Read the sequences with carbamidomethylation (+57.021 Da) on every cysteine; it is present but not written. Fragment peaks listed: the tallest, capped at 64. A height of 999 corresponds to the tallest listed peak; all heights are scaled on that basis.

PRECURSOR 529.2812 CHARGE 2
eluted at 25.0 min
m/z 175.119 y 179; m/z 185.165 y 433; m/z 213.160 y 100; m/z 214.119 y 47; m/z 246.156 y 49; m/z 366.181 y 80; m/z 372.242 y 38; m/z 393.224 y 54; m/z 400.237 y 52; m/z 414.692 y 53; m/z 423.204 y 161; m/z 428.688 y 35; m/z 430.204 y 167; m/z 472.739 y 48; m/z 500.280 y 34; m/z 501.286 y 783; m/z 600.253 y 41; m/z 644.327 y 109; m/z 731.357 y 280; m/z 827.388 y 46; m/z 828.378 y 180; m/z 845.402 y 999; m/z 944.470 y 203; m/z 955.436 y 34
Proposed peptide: IVNSNHFAR
Estimated probability: 0.99
Modifications: none; Molecular formula: C46H72N16O13; Theoretical neutral mass: 1056.5465 Da; Mass error: +1.3 ppm; Explained intensity: 72%; Bond coverage: 7 of 8; Protein: Aldehyde dehydrogenase (KK1_032784, A0A151RT03); Organism: Cajanus cajan; Precursor neutral mass: 1056.548 Da; Order taken from the database: N5-H6
Fragment annotation: 845.402 is y(7) | 185.165 is a(2) | 731.357 is y(6) | 944.470 is y(8) | 828.378 is y(7)-NH3 | 175.119 is y(1) | 423.204 is y(7)++ | 644.327 is y(5) | 213.160 is b(2) | 366.181 is y(6)++ | 393.224 is y(3) | 414.692 is y(7)-NH3++ | 246.156 is y(2) | 472.739 is y(8)++ | 214.119 is internal-VN | 827.388 is y(7)-H2O

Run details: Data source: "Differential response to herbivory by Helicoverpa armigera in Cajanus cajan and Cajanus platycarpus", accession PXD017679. The analysed material came from Cajanus cajan. Sample details: material: leaf. The digest was prepared with trypsin. Recorded on Q Exactive HF.